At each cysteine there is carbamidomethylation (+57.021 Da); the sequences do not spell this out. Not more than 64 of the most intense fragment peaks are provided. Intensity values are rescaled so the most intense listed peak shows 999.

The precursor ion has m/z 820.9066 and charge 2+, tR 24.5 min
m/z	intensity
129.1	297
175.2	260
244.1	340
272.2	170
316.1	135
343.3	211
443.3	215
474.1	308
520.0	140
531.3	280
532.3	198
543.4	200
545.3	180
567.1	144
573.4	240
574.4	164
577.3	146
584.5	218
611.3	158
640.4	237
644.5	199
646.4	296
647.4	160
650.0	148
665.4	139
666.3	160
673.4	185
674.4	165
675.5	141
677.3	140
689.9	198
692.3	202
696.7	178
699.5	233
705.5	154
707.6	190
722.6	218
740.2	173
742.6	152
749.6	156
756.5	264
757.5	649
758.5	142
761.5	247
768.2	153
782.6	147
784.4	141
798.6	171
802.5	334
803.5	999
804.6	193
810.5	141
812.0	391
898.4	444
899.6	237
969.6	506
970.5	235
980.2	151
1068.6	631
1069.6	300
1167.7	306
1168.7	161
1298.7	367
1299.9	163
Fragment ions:
y1	175.2
b2	244.1
b3	343.3
b4	474.1
y4	531.3
b5	573.4
y10^2	584.5
a6	644.5
y5	646.4
y5+i	647.4
y11^2	650.0
y12^2	699.5
y6	761.5
p-H2O^2	812.0
y7	898.4
y7+i	899.6
y8	969.6
y8+i	970.5
y9	1068.6
y9+i	1069.6
y10	1167.7
y10+i	1168.7
y11	1298.7
y11+i	1299.9
Putative peptide: DKVMVVAHDDNIER (99%)
Modified residues: none
Calculated mass: 1639.7988 Da
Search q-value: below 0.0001
Protein match: Glycerophosphodiester phosphodiesterase family protein (TGME49_256090, S8F6R9)
Protein positions: 96-109
Taxon: Toxoplasma gondii

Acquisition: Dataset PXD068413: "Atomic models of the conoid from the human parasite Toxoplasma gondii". Organism of origin: Toxoplasma gondii. The peptides result from digestion with trypsin. Measurements were performed with Orbitrap Eclipse as the instrument. MS2 resolution: low (0.5 m/z tolerance).